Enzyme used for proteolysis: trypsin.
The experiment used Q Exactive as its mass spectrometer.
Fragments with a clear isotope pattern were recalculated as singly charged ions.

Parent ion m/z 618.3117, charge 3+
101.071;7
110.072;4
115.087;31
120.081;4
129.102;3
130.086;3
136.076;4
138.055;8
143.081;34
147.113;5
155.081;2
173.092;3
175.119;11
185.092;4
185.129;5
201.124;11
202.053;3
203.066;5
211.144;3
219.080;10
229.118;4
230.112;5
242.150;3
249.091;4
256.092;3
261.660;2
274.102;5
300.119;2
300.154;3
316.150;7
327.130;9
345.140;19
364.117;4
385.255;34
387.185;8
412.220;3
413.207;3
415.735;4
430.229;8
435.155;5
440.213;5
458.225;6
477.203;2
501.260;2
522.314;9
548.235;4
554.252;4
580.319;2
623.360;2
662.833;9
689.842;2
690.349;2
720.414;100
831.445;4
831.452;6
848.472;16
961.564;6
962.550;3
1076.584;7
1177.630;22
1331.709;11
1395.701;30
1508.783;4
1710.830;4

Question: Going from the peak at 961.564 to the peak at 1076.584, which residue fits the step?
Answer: The separation is 115.020, consistent with aspartate (D) at residue mass 115.027.

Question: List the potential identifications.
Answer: {"AASDIAM(ox)TDLQPTHPIR": "99%"}

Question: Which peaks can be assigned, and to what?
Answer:
101.071 → imm(Q)
110.072 → imm(H)
115.087 → a2+
143.081 → b2+
175.119 → y1+
185.129 → internal IA
201.124 → internal DI-CO
203.066 → internal SD
211.144 → internal PI
219.080 → internal AM(ox)
229.118 → internal DI
230.112 → b3+
242.150 → internal LQ
249.091 → internal M(ox)T
256.092 → internal ASD-H2O
261.660 → y4++
274.102 → internal ASD
300.154 → internal DIA
316.150 → internal SDI
327.130 → b4-H2O+
345.140 → b4+
364.117 → internal M(ox)TD
385.255 → y3+
387.185 → internal ASDI
415.735 → y7-H2O++
430.229 → a5+
435.155 → internal AM(ox)TD
440.213 → b5-H2O+
458.225 → b5+
477.203 → internal M(ox)TDL
522.314 → y4+
580.319 → y10-H2O++
623.360 → y5+
662.833 → y11++
689.842 → y12-NH3++
690.349 → y12-NH3++ M+1
720.414 → y6+
831.445 → y7-NH3+
848.472 → y7+
961.564 → y8+
1076.584 → y9+
1177.630 → y10+
1331.709 → y12-CH4SO+
1395.701 → y12+
1508.783 → y13+
1710.830 → y15+

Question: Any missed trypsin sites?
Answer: Zero.

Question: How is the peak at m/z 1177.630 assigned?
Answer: Peak at m/z 1177.630, assigned y10+: the last 10 residues (TDLQPTHPIR), charge 1+.